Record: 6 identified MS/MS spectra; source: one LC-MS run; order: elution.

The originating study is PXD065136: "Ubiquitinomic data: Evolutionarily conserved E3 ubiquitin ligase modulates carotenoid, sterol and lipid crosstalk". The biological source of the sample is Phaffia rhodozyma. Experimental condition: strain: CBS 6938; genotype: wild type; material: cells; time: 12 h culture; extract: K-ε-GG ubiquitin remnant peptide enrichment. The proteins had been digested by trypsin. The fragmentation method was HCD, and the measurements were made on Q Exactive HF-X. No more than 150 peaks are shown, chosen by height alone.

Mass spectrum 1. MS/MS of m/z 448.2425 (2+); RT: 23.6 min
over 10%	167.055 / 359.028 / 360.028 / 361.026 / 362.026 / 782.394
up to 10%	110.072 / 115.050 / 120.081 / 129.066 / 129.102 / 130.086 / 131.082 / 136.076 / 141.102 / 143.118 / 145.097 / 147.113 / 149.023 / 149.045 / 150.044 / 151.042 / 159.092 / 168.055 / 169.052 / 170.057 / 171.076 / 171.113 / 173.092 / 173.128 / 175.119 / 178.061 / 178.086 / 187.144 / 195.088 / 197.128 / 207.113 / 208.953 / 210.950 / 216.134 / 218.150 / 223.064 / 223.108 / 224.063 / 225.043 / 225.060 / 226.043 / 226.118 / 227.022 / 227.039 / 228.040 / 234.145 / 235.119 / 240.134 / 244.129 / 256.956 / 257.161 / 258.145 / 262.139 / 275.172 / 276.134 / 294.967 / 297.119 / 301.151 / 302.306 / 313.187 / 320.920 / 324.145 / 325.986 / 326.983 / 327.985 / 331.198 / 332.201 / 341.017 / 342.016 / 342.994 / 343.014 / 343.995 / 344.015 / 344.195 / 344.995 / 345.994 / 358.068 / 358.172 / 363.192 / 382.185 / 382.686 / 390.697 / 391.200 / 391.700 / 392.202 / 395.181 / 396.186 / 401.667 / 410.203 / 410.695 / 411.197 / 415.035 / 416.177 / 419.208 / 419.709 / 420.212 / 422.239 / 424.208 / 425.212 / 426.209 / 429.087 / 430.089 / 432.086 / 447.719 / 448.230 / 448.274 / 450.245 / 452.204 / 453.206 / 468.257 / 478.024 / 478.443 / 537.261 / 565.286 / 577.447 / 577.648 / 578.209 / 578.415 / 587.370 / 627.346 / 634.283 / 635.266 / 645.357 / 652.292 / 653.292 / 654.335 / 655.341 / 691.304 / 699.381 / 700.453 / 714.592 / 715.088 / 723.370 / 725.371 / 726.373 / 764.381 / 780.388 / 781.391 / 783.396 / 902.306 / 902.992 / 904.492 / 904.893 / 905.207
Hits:
1) IGAWHPSK 90%
Calculated monoisotopic mass: 894.4712 Da; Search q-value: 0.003; Protein's organism: Phaffia rhodozyma
Labelled peaks:
y7	782.394
y1-H2O	129.102
y3	331.198
y1	147.113
y7 isotope	783.396
b2	171.113
y1-NH3	130.086
imm(H)	110.072
y4	468.257
y7++	391.700
y2	234.145
y6	725.371
y4-H2O	450.245
imm(W)	159.092
a2	143.118
y5	654.335
y7++ isotope	392.202
b5	565.286
y7-H2O	764.381
y3-H2O	313.187
y6 isotope	726.373
y4-NH3++	226.118
y3 isotope	332.201
y5 isotope	655.341
y2-H2O	216.134
y6++	363.192

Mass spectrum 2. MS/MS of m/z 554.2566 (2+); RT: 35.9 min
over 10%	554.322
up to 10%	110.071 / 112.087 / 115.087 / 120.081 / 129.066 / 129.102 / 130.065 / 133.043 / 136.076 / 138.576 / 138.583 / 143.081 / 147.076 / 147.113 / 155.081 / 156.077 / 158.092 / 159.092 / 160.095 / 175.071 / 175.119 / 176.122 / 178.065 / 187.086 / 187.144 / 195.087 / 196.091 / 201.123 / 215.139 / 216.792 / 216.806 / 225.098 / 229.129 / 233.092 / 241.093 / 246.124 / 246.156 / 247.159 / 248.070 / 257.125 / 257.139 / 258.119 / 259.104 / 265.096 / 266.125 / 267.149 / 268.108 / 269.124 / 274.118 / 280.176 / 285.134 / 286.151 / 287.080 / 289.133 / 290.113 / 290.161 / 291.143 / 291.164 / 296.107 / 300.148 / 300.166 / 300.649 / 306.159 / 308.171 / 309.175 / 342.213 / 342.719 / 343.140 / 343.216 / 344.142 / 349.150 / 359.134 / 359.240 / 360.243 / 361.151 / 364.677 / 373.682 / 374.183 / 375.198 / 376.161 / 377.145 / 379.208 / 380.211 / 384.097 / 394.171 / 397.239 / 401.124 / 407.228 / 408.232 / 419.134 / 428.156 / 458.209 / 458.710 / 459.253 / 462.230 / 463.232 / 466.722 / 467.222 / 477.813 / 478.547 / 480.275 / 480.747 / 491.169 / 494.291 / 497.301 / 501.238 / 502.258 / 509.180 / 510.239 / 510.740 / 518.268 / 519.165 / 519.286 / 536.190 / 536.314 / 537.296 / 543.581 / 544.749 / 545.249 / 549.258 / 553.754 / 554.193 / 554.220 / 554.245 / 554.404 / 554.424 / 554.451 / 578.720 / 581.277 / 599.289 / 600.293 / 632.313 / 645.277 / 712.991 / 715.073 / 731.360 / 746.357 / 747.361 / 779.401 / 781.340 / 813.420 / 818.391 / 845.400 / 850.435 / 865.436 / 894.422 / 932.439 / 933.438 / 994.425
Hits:
1) SSWFHSAER via the M+1 peak 98%
Calculated monoisotopic mass: 1105.4941 Da; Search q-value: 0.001; Protein's organism: Phaffia rhodozyma
Labelled peaks:
imm(W)	159.092
y1	175.119
y5	599.289
y6	746.357
y4	462.230
b3-H2O	343.140
y5++	300.148
prec++	553.754
y6 isotope	747.361
imm(H)	110.071
y1 isotope	176.122
y5 isotope	600.293
imm(F)	120.081
y7-NH3++	458.209
y6++	373.682
y7	932.439
y7++	466.722
b3	361.151
y8++	510.239
y4 isotope	463.232
y3	375.198
y1-NH3	158.092
internal-FH	285.134
a2	147.076
y7++ isotope	467.222
internal-SW	274.118
y6++ isotope	374.183
y5-H2O++	291.143
y7 isotope	933.438
y5++ isotope	300.649
imm(W) isotope	160.095
prec-H2O++	544.749
prec-H2O++ isotope	545.249
internal-FH-CO	257.139
y6-H2O++	364.677
b3-H2O isotope	344.142
b2	175.071
imm(R-NH3)	112.087
internal-SW-CO	246.124
y7-NH3++ isotope	458.710
y5-H2O	581.277
internal-HS	225.098
y8++ isotope	510.740
y2-H2O	286.151
b5	645.277

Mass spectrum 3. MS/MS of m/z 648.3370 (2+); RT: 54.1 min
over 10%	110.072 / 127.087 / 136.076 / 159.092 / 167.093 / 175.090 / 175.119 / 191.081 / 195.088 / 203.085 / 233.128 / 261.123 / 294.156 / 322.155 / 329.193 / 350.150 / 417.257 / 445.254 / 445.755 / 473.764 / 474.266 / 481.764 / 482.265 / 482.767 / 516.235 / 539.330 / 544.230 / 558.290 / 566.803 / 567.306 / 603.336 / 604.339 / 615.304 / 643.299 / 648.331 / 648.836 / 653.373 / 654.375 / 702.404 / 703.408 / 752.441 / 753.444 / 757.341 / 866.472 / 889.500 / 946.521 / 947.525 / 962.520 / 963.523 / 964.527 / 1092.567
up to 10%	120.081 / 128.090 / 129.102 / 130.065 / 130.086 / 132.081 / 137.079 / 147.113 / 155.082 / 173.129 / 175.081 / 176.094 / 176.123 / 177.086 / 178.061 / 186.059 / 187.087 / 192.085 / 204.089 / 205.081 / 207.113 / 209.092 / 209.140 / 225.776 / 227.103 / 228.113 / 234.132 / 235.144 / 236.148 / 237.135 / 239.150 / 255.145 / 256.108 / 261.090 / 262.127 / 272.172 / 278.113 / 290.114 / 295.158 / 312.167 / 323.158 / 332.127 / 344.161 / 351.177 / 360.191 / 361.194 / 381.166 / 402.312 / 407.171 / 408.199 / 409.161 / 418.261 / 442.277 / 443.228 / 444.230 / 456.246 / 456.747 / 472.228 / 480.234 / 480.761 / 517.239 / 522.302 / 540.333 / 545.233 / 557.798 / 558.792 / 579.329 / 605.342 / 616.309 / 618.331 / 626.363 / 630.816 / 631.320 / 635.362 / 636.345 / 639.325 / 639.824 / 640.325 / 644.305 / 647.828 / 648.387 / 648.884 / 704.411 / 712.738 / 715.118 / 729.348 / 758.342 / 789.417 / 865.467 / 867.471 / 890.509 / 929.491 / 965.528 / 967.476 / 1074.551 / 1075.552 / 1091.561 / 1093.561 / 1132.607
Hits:
1) YWGHVNPIGPR 99%
Calculated monoisotopic mass: 1294.6571 Da; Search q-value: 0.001; Protein's organism: Phaffia rhodozyma
Labelled peaks:
y9	946.521
y6	653.373
y7	752.441
y9++	473.764
y5	539.330
y8++	445.254
internal-GP-CO	127.087
b5++	322.155
imm(Y)	136.076
y9 isotope	947.525
y10++	566.803
internal-GH	195.088
y1	175.119
y7 isotope	753.444
imm(H)	110.072
a4	516.235
y8	889.500
y9++ isotope	474.266
b4	544.230
y6 isotope	654.375
b2	350.150
y10++ isotope	567.306
y8++ isotope	445.755
y3	329.193
internal-GH-CO	167.093
internal-GHV	294.156
b5	643.299
imm(W)	159.092
a5	615.304
b6	757.341
y10-NH3++	558.290
y5 isotope	540.333
y10-NH3++ isotope	558.792
internal-WGH	381.166
y3-NH3	312.167
internal-HV	237.135
internal-GHVN	408.199
internal-HV-CO	209.140
y8 isotope	890.509
y2	272.172
prec-NH3++	639.824
y6-NH3	636.345
y10	1132.607
a4 isotope	517.239
imm(Y) isotope	137.079
y4	442.277
internal-GP-CO isotope	128.090
y9-NH3	929.491
b3	407.171
b4 isotope	545.233
prec-NH3++ isotope	640.325
a5 isotope	616.309
b8	967.476
y5-NH3	522.302
b5 isotope	644.305
y1 isotope	176.123
prec-H2O++	639.325
a6	729.348
b6 isotope	758.342
internal-WGHV	480.234
y2-NH3	255.145
internal-HVN	351.177
internal-GP	155.082
internal-GHV isotope	295.158

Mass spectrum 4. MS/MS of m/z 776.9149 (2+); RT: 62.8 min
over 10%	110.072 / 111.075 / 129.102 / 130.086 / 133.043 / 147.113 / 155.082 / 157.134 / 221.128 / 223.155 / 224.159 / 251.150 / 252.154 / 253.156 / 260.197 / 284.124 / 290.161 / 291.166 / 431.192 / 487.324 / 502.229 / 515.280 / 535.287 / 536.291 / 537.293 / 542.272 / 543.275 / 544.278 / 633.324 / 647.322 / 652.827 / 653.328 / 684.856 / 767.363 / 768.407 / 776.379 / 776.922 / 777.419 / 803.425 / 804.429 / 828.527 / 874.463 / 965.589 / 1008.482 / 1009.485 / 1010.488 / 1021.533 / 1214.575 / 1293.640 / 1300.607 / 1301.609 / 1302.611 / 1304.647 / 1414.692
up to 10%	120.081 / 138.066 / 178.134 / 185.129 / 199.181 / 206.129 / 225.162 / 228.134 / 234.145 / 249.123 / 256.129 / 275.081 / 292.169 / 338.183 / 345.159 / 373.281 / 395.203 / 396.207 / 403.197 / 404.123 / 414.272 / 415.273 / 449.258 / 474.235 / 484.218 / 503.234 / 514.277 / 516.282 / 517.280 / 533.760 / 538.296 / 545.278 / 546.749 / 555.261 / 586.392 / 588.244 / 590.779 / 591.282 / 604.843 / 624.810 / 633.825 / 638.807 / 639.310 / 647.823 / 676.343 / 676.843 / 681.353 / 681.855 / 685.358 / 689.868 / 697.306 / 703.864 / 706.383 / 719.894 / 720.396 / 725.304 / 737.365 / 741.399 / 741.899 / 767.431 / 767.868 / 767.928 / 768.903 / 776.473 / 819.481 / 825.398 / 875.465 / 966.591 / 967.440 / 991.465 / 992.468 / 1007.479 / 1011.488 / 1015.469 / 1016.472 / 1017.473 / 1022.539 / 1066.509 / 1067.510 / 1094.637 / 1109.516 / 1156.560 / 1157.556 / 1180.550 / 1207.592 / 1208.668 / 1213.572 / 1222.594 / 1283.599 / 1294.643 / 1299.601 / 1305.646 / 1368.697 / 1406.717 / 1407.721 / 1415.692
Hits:
1) ALC[Carbamidomethyl]NEHK[GG]VNLIK 99%
Calculated monoisotopic mass: 1551.8191 Da; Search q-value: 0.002; Protein's organism: Phaffia rhodozyma
Labelled peaks:
imm(H)	110.072
y1	147.113
y10++	684.856
y2	260.197
y1-H2O	129.102
a2	157.134
b10++	647.322
imm(C(cam))	133.043
imm(H) isotope	111.075
y7	965.589
y1-NH3	130.086
prec-NH3++	768.407
y4	487.324
y6	828.527
b10	1293.640
y10++ isotope	685.358
b8	1066.509
y5	586.392
b3	345.159
b10++ isotope	647.823
y10-NH3++	676.343
b9++	590.779
b7	967.440
b2	185.129
b6	725.304
b11	1406.717
b10-NH3++	638.807
y9	1208.668
prec-NH3++ isotope	768.903
b9	1180.550
y3	373.281
internal-C[Carbamidomethyl]NE	404.123
b10 isotope	1294.643
b5	588.244
b11++	703.864
y8	1094.637
y10	1368.697
b11 isotope	1407.721
y7 isotope	966.591
b9++ isotope	591.282
y9++	604.843
b8 isotope	1067.510
a6	697.306
b10-NH3++ isotope	639.310
y10-NH3++ isotope	676.843
y11++ isotope	741.899
y11++	741.399
b8++	533.760

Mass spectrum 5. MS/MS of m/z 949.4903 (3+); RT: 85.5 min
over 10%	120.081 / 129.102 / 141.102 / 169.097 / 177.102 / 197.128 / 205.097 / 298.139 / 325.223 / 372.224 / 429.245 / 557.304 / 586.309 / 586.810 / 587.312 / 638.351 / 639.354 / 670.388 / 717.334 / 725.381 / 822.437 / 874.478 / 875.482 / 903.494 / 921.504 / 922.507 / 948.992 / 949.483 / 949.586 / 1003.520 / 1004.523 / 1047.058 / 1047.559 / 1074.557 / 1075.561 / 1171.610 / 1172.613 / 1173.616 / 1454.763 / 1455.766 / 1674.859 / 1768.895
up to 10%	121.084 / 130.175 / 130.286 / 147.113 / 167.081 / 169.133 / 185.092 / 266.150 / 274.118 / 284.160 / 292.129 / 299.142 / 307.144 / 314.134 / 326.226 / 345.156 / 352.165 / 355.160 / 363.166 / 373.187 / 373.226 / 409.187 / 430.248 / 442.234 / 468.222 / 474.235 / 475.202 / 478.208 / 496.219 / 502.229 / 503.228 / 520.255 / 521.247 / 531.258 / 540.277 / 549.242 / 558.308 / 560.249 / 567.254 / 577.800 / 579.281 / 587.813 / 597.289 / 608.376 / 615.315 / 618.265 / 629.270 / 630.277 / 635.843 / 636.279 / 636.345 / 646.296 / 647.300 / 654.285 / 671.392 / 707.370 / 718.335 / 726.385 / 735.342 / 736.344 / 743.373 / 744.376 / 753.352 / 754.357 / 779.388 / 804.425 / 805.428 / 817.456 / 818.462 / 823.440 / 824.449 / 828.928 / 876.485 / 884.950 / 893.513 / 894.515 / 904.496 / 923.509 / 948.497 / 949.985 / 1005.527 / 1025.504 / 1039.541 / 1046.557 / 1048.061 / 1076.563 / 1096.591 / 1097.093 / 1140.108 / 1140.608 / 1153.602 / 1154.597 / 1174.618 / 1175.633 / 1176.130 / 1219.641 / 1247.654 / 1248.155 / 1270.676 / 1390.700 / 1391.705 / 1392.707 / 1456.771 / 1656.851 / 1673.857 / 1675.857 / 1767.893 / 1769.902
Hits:
1) GFFGSASVPVKPTDPSVPAEGFLQGPGAK via the M+2 peak 99%
Calculated monoisotopic mass: 2843.4494 Da; Protein's organism: Phaffia rhodozyma
Labelled peaks:
y12	1171.610
y12 isotope	1172.613
y12++ isotope	586.810
y12++	586.309
imm(F)	120.081
y5	429.245
y12 2nd isotope	1173.616
y21++ isotope	1047.058
internal-PVK	325.223
y9	874.478
internal-PVKPTD	638.351
y1-H2O	129.102
internal-PA	169.097
y10	1003.520
y15 isotope	1455.766
y12++ 2nd isotope	587.312
y9 isotope	875.482
y10 isotope	1004.523
internal-PAE	298.139
y21++ 2nd isotope	1047.559
y11	1074.557
y15	1454.763
y7	670.388
internal-PA-CO	141.102
y6	557.304
y18 isotope	1768.895
y11 isotope	1075.561
internal-PVKPTD isotope	639.354
b2	205.097
y4	372.224
b17 isotope	1674.859
internal-VP	197.128
a2	177.102
b8-H2O	735.342
b14 isotope	1391.705
y21++	1046.557
y6-NH3	540.277
y5 isotope	430.248
b6-H2O	549.242
internal-VP-CO	169.133
y18	1767.893
y15 2nd isotope	1456.771
y7 isotope	671.392
y21++ 3rd isotope	1048.061
y18 2nd isotope	1769.902
b14	1390.700
b17 2nd isotope	1675.857
internal-PAEGF isotope	503.228
internal-SVP-H2O	266.150
b17	1673.857
internal-PTD	314.134
y12 3rd isotope	1174.618
y8	817.456
internal-PVK isotope	326.226
internal-PS-H2O	167.081
b7-H2O	636.279
b4	409.187
b3	352.165
internal-PTDPSV	597.289
y10 2nd isotope	1005.527
b6	567.254
internal-FGS-H2O	274.118
y9 2nd isotope	876.485
y12-H2O isotope	1154.597
internal-PAEGF	502.229
internal-PAEG	355.160
y8 isotope	818.462
b8	753.352
y6 isotope	558.308
b14 2nd isotope	1392.707
internal-SVP	284.160
b5	496.219
y12-NH3++	577.800
b8-H2O isotope	736.344
y13++	635.843
y11 2nd isotope	1076.563
b7	654.285
y12++ 3rd isotope	587.813
b16-NH3++	779.388
y1	147.113
b5-H2O	478.208
a5	468.222
y13++ isotope	636.345
internal-PS	185.092
internal-PAEGFL	615.315
y13	1270.676
y12-H2O	1153.602
internal-FGSA	363.166
b8 isotope	754.357
imm(F) isotope	121.084
y4 isotope	373.226
internal-FGS	292.129
internal-PAE isotope	299.142

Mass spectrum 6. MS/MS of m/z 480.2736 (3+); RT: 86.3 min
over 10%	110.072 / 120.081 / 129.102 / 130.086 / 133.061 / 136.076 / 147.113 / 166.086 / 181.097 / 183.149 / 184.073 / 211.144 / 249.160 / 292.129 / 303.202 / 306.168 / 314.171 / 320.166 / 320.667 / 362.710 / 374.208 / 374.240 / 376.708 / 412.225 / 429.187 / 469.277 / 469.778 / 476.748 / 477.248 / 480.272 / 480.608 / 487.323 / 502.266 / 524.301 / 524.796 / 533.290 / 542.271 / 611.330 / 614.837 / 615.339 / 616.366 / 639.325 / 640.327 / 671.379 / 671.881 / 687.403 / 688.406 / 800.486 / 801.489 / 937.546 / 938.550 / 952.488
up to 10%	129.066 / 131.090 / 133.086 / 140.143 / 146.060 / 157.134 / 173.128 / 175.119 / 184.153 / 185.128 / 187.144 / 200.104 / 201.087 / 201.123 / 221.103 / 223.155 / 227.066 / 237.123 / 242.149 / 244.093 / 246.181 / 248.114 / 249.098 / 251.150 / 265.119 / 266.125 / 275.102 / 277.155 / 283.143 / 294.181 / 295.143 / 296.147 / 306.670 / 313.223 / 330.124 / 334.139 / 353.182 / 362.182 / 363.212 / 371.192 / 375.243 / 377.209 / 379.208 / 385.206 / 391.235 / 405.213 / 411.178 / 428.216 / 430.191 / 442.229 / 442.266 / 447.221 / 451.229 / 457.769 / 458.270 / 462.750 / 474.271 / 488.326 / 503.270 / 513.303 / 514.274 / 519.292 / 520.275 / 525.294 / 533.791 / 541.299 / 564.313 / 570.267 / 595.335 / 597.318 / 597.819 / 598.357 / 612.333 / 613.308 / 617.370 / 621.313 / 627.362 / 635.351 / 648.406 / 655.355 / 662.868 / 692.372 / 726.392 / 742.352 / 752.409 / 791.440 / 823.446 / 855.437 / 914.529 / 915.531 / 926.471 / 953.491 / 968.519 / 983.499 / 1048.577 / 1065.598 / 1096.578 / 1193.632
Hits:
1) PLYQHLAELAGVK 99%
Calculated monoisotopic mass: 1437.7980 Da; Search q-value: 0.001; Protein's organism: Phaffia rhodozyma
Labelled peaks:
a2	183.149
y7	687.403
imm(H)	110.072
y9++	469.277
y1	147.113
b5++	320.166
y8	800.486
b5	639.325
imm(Y)	136.076
y9	937.546
y1-NH3	130.086
y1-H2O	129.102
b2	211.144
y11++	614.837
b8++	476.748
y3	303.202
y12++	671.379
y6	616.366
y5	487.323
y7 isotope	688.406
y4	374.240
b4	502.266
prec+++	480.272
internal-YQH	429.187
y10-H2O++	524.301
y10-NH3++	524.796
y9++ isotope	469.778
y12++ isotope	671.881
y11++ isotope	615.339
a5	611.330
internal-LY-CO	249.160
y8 isotope	801.489
y9 isotope	938.550
b8++ isotope	477.248
internal-YQ	292.129
b8	952.488
prec+++ isotope	480.608
b5++ isotope	320.667
b6++	376.708
b5 isotope	640.327
internal-LYQH	542.271
b9++	533.290
b3	374.208
b7++	412.225
internal-LAE	314.171
y2	246.181
b11++	597.318
internal-HL	251.150
internal-LA	185.128
y10-NH3++ isotope	525.294
a2 isotope	184.153
y10	1065.598
b11++ isotope	597.819
internal-LY	277.155
y6 isotope	617.370
internal-HL-CO	223.155
b9++ isotope	533.791
b8 isotope	953.491
b6++ isotope	377.209
b11	1193.632
b6	752.409
internal-LA-CO	157.134
internal-LYQ	405.213
internal-QH	266.125
internal-AE	201.087
internal-LAG	242.149
prec-H2O+++	474.271
y10-NH3	1048.577
y6-H2O	598.357
b4 isotope	503.270
a5 isotope	612.333
internal-YQH isotope	430.191
y5 isotope	488.326
b5-H2O	621.313
y4 isotope	375.243
internal-HLAE	451.229
b7	823.446
internal-ELAG	371.192
internal-AELA	385.206
y1-NH3 isotope	131.090
internal-AG	129.066
y12-NH3++	662.868
internal-QHL	379.208